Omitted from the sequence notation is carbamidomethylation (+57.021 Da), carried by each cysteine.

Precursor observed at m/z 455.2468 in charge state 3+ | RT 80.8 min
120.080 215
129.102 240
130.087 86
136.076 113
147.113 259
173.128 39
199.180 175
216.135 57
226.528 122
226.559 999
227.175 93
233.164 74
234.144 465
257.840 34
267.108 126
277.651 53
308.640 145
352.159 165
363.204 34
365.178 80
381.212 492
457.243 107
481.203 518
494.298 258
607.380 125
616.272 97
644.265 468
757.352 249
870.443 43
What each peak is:
147.113,y1
234.144,y2
381.212,y3
494.298,y4
607.380,y5
352.159,b3
481.203,b4
644.265,b5
757.352,b6
870.443,b7
129.102,y1-18
130.087,y1-17
216.135,y2-18
363.204,y3-18
616.272,a5
199.180,internal IL-28
227.175,internal IL
267.108,internal HE
120.080,immonium F
136.076,immonium Y
Shortlist: {"DVHEYILIFSK": 0.99}
Cleavages seen: 8 of 10 | Protein match: Methyltransferase (Ferpe_1738, H9UE48) | Protein positions: 194-204 | Species: Fervidobacterium pennivorans | Precursor neutral mass: 1362.719 Da

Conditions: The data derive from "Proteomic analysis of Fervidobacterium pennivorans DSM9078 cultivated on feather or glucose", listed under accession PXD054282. The sample under study is from Fervidobacterium pennivorans DSM 9078. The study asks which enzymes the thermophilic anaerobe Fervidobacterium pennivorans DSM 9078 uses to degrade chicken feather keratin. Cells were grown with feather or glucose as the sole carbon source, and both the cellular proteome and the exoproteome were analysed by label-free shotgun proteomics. Sample conditions: strain: DSM 9078; genome: CP003260. Proteins were subjected to digestion with trypsin. Mass spectrometer: Orbitrap Exploris 480.